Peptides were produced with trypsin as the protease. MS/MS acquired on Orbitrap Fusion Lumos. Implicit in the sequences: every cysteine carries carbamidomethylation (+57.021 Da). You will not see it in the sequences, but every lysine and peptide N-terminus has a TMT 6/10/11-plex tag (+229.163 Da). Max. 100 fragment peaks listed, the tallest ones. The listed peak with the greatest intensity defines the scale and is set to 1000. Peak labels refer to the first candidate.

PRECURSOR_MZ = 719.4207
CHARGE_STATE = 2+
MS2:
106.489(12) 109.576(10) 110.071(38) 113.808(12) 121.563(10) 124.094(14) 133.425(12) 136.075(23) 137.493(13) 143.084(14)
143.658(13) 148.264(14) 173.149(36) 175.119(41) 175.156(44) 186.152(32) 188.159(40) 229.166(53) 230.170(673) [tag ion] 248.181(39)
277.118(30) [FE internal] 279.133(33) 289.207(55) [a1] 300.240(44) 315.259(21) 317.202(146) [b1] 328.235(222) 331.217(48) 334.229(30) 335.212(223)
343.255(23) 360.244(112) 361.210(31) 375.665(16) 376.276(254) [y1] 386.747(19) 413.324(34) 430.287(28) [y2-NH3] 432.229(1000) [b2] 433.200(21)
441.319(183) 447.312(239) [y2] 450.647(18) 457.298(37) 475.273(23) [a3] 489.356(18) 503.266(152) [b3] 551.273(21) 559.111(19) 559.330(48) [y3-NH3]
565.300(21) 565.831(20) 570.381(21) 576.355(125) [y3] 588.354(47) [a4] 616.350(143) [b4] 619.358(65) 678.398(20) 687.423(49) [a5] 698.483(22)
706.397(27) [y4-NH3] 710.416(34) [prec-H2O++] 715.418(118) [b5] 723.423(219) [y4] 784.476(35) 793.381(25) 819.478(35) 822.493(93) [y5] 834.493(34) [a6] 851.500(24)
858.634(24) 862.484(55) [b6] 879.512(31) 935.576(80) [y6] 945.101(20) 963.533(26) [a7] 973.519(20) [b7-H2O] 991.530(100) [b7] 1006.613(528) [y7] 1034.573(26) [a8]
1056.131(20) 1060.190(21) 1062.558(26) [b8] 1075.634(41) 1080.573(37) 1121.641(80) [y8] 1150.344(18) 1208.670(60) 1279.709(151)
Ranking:
#1 SN(deam)ALVFEAK (prob. 0.99)
Share of listed intensity explained: 66%
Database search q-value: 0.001